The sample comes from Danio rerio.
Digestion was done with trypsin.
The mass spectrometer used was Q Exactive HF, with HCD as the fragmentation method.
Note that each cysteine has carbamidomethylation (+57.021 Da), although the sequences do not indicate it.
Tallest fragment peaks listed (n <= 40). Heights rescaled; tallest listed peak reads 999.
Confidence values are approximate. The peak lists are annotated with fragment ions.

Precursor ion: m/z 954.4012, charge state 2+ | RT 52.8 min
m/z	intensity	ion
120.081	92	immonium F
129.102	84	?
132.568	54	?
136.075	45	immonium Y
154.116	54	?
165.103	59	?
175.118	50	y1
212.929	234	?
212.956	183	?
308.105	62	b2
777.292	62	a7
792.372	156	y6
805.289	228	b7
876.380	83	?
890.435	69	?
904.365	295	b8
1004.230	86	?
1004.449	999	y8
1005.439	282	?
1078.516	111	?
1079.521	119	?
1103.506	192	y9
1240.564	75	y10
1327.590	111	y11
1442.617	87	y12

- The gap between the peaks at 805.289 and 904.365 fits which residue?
  Gap of 99.076 observed, consistent with residue mass 99.068 for valine (V).

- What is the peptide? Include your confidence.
  FCSADSHVPDFYSYGR
How sure: high, 99%
Competing matches: none